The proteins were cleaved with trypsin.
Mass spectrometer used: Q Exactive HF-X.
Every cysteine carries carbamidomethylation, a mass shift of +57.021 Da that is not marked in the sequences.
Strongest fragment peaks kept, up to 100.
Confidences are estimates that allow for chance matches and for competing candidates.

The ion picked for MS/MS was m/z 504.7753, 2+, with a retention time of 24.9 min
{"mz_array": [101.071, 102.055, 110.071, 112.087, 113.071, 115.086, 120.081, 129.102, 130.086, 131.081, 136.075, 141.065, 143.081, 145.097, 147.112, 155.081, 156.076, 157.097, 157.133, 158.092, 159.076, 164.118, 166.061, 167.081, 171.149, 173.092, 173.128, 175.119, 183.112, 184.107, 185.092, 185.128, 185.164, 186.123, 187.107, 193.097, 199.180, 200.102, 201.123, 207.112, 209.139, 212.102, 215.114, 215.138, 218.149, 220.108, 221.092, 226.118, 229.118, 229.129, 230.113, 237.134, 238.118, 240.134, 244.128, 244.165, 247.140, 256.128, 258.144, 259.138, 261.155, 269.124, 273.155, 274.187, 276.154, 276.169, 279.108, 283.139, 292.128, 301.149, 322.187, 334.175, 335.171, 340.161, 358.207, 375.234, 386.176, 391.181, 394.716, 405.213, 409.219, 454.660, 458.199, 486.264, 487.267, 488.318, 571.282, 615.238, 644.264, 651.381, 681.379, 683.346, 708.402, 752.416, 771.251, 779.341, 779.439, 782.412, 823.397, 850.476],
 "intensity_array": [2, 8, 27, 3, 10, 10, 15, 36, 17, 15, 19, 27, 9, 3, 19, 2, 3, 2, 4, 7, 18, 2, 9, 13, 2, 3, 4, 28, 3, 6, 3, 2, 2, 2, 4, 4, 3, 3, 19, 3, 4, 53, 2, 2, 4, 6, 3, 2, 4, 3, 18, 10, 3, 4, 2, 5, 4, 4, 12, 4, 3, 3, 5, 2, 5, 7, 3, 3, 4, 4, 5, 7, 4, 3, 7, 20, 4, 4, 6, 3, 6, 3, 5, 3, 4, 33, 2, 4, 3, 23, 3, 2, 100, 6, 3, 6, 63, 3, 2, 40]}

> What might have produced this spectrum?
GTAAGYLVTR
Certainty: 0.99

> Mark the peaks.
112.087 imm(R-NH3), 115.086 AA-CO internal, 131.081 a_2, 136.075 imm(Y), 141.065 b_2-H2O, 143.081 AA internal, 145.097 TA-CO internal, 155.081 TA-H2O internal, 158.092 y_1-NH3, 159.076 b_2, 173.092 TA internal, 173.128 VT-CO internal, 175.119 y_1, 183.112 VT-H2O internal, 193.097 GY-CO internal, 200.102 AAG internal, 201.123 VT internal, 212.102 b_3-H2O, 221.092 GY internal, 226.118 TAA-H2O internal, 230.113 b_3, 244.128 TAA internal, 259.138 y_2-NH3, 273.155 a_4, 276.169 y_2, 283.139 b_4-H2O, 292.128 AGY internal, 301.149 b_4, 334.175 GYL internal, 340.161 b_5-H2O, 358.207 y_3-NH3, 375.234 y_3, 405.213 AGYL internal, 488.318 y_4, 651.381 y_5, 708.402 y_6, 779.439 y_7, 850.476 y_8

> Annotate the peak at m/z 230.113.
m/z 230.113 is assigned as b_3, that is, the first 3 residues (GTA), charge 1+.

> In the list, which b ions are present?
b2, b3 and b4.

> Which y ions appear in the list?
y1, y2, y3, y4, y5, y6, y7 and y8.